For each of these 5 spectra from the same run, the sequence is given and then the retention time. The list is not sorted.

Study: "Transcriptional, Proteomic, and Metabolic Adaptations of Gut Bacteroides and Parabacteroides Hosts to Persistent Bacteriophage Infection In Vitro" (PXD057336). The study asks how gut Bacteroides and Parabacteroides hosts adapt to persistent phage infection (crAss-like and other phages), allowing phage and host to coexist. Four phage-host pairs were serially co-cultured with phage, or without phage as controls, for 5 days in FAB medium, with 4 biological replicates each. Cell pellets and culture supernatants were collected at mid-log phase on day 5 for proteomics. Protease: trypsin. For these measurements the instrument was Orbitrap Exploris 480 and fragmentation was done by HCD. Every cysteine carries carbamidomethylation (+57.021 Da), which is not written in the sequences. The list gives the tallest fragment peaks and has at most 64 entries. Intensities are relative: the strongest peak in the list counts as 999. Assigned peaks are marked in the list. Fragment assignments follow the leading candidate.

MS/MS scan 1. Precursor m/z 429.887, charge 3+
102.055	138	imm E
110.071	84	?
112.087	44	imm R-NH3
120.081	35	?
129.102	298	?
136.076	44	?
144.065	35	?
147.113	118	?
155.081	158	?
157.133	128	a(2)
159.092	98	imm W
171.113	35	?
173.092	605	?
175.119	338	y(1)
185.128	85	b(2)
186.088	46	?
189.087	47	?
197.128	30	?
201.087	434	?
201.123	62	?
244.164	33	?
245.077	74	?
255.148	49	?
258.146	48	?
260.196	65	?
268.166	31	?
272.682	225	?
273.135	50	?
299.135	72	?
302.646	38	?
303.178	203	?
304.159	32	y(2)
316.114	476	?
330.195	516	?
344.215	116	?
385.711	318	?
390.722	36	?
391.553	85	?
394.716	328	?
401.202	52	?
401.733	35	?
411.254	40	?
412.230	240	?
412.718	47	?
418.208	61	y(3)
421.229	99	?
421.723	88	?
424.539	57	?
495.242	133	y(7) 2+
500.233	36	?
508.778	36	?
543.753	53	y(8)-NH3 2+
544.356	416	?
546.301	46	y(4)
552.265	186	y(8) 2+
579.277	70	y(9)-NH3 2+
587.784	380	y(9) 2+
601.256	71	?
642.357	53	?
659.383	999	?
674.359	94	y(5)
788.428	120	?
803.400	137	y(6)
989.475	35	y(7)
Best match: IANWEQKNER
Assignment confidence: high
RT (min): 41.0

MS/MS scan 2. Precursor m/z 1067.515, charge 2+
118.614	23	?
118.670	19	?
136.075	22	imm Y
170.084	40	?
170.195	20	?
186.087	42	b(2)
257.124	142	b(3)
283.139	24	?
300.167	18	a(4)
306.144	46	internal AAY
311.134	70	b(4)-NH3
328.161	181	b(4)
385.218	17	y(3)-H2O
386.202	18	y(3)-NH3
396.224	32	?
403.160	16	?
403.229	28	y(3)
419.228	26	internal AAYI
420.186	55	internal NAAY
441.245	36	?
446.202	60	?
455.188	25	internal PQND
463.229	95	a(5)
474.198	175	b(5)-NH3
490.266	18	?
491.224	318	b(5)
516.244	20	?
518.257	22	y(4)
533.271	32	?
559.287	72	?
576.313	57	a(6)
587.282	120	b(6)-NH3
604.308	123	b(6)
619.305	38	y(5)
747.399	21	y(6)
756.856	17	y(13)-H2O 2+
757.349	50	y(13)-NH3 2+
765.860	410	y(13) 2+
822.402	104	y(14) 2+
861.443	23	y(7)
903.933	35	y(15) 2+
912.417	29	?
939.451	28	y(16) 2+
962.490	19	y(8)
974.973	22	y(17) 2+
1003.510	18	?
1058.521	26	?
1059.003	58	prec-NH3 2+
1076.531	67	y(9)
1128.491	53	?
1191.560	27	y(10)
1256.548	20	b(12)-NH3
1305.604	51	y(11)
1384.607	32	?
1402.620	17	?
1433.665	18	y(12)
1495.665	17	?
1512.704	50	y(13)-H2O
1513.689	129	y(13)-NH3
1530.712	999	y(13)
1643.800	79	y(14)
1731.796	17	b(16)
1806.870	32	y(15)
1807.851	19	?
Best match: ANAAYIPQNDNTNKTDQQK
Assignment confidence: high
RT (min): 43.2

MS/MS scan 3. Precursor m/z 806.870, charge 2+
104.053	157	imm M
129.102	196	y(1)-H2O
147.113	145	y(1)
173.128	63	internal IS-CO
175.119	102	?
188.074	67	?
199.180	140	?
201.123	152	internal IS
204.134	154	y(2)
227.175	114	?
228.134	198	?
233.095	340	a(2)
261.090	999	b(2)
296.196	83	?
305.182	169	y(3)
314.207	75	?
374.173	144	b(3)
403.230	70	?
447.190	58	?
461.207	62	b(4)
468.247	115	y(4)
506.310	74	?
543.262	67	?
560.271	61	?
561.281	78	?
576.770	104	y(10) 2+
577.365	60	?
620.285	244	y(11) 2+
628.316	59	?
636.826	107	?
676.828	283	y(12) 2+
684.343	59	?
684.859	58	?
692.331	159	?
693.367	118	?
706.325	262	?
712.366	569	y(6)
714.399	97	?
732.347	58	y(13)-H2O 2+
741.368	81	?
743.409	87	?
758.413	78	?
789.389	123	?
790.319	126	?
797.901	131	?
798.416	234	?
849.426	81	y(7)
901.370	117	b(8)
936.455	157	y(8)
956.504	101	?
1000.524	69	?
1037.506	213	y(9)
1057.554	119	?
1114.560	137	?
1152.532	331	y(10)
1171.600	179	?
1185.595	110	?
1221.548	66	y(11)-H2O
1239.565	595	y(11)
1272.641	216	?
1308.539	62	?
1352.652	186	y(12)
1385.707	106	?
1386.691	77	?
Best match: MEISN(+0.98)TSHPFYTGK
Assignment confidence: high
RT (min): 58.2

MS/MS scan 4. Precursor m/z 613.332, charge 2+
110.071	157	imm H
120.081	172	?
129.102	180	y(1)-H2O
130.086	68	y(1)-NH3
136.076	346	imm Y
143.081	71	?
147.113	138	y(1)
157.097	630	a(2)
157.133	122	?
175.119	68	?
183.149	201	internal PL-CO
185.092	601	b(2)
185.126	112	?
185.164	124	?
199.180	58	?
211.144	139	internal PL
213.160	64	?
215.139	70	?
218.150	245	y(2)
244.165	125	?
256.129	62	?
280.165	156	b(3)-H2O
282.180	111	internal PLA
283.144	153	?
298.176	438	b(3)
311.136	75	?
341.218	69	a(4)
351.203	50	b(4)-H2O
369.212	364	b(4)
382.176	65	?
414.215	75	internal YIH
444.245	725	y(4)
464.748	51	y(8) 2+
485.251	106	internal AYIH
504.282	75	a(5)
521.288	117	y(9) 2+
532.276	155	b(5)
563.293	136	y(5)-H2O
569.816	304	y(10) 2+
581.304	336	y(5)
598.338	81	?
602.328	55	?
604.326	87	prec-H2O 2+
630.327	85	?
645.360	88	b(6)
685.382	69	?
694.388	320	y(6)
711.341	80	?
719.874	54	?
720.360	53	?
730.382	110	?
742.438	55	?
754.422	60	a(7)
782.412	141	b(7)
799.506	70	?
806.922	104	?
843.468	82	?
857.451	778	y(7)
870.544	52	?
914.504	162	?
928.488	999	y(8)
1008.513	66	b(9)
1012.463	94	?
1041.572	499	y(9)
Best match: SPLAYIHPEAK
Assignment confidence: high
RT (min): 74.8

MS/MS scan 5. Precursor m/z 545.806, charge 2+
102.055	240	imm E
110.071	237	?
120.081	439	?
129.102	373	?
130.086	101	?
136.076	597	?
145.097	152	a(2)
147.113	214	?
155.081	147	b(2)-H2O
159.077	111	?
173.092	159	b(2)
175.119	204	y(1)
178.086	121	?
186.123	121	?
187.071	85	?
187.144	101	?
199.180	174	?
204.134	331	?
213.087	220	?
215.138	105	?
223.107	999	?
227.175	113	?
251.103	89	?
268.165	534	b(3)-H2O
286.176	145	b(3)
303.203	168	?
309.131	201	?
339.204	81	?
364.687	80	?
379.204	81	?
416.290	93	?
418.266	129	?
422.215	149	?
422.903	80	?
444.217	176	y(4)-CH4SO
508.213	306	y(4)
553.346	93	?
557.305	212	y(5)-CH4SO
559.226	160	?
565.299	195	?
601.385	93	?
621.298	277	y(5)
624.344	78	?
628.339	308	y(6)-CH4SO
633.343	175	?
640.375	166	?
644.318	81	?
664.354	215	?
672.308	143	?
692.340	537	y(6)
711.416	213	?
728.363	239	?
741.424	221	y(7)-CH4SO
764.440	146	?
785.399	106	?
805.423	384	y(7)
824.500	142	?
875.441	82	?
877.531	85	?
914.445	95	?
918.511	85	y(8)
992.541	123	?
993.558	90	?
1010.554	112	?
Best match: ATILALGEM(+15.99)R
Assignment confidence: fairly high
RT (min): 63.7